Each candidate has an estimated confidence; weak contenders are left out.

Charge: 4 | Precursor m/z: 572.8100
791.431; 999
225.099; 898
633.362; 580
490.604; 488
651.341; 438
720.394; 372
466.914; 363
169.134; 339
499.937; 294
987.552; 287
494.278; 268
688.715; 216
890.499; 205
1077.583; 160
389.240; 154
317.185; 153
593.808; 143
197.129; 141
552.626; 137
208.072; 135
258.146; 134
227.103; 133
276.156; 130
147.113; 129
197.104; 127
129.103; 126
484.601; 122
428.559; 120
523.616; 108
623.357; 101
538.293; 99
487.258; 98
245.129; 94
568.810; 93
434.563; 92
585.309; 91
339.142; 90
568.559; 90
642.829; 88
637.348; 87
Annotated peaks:
147.113,y1
276.156,y2
389.240,y3
633.362,y5
317.185,y5^2
720.394,y6
791.431,y7
890.499,y8
987.552,y9
494.278,y9^2
688.715,y18^3
225.099,b2
339.142,b3
538.293,b9^2
651.341,b11^2
434.563,b11^3
466.914,b12^3
499.937,b13^3
523.616,b14^3
552.626,b15^3
129.103,y1-18
258.146,y2-18
642.829,b11-17^2
197.104,a2
568.559,p-17^4
169.134,int PV-28
197.129,int PV
227.103,int PE
245.129,int PF
487.258,int PFLE
568.810,p-17^4 isotope
Proposed sequence: SHNQQVRPKPEPVASPFLEK
Posterior probability: 0.99
Other candidates: nothing close
PTMs: none | Chemical formula: C102H162N30O30 | Monoisotopic mass: 2287.2073 Da | Intensity explained: 84% | Backbone bonds with an ion: 11 of 19 | Protein's organism: Homo sapiens | Observed mass: 2287.211 Da

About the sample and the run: The sample material stems from Homo sapiens. Protease used: trypsin. Tandem mass spectra were obtained by HCD.